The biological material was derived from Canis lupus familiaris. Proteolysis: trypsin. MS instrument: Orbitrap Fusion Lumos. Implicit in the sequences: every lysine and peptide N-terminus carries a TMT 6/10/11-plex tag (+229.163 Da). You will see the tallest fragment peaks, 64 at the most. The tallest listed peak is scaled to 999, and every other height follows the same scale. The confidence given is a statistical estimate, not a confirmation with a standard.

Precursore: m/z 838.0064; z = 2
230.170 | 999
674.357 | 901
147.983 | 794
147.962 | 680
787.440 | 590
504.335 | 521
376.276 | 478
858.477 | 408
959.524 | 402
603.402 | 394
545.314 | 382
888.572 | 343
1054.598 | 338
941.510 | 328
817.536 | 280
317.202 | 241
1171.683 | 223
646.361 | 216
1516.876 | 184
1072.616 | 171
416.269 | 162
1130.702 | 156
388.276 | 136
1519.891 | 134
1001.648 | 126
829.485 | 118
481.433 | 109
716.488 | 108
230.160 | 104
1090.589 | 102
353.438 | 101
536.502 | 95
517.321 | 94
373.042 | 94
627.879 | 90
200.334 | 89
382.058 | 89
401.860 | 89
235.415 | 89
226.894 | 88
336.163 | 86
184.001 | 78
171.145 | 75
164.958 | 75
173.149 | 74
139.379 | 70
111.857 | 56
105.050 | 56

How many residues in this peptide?
It has 11 residues.

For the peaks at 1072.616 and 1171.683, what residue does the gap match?
Between the peaks lies a gap of 99.067, matching valine (V), for which the residue mass is 99.068.

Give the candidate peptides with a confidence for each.
SVEEIATLVQK (99%)

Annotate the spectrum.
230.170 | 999 whole tag
674.357 | 901 b4
147.983 | 794 unknown
147.962 | 680 unknown
787.440 | 590 b5
504.335 | 521 y2
376.276 | 478 y1
858.477 | 408 b6
959.524 | 402 b7
603.402 | 394 y3
545.314 | 382 b3
888.572 | 343 y6
1054.598 | 338 b8-H2O
941.510 | 328 b7-H2O
817.536 | 280 y5
317.202 | 241 b1
1171.683 | 223 b9
646.361 | 216 a4
1516.876 | 184 unknown
1072.616 | 171 b8
416.269 | 162 b2
1130.702 | 156 y8
388.276 | 136 a2
1519.891 | 134 unknown
1001.648 | 126 y7
829.485 | 118 precursor-NH3++
481.433 | 109 unknown
716.488 | 108 y4
230.160 | 104 unknown
1090.589 | 102 unknown
353.438 | 101 unknown
536.502 | 95 unknown
517.321 | 94 a3
373.042 | 94 unknown
627.879 | 90 unknown
200.334 | 89 unknown
382.058 | 89 unknown
401.860 | 89 unknown
235.415 | 89 unknown
226.894 | 88 unknown
336.163 | 86 unknown
184.001 | 78 unknown
171.145 | 75 unknown
164.958 | 75 unknown
173.149 | 74 unknown
139.379 | 70 unknown
111.857 | 56 unknown
105.050 | 56 unknown

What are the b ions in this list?
b1, b2, b3, b4, b5, b6, b7, b8 and b9.